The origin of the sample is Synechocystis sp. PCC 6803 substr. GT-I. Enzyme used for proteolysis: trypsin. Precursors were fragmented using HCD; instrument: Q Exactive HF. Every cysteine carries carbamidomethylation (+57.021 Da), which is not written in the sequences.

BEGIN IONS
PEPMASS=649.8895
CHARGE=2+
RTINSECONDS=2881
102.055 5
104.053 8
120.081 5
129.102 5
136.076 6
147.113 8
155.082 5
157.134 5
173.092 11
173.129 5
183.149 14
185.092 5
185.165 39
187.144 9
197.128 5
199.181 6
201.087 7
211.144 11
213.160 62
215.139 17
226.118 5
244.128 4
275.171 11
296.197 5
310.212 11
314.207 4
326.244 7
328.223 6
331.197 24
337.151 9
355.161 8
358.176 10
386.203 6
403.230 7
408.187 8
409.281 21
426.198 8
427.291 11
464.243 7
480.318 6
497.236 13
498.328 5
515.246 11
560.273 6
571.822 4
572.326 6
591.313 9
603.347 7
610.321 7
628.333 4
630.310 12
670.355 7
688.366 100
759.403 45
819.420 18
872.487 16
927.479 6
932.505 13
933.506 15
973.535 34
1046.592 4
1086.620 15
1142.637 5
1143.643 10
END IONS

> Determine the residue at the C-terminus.
Lysine [K].

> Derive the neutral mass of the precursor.
With 1.00728 as the proton mass, (m/z − 1.00728) × 2 = 1297.764 Da.

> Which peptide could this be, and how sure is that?
VLITIAPPYPSK
Assignment confidence: 99%

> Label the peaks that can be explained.
y1 +K 147.113, y3 +PS 331.197, y5 +PY 591.313, y6 +P 688.366, y7 +A 759.403, y8 +I 872.487, y9 +T 973.535, y10 +I 1086.620, b2 +VL 213.160, b3 +I 326.244, b4 +T 427.291, y1-H2O 129.102, y6-H2O 670.355, b4-H2O 409.281, a2 185.165, internal PS 185.092, internal IT-CO 187.144, internal IT-H2O 197.128, internal IT 215.139, internal LIT-H2O 310.212, internal LIT 328.223, internal PPY 358.176, imm(Y) 136.076

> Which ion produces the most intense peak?
The identity of the m/z 688.366 peak is y6: the last 6 residues (PPYPSK), charge 1+.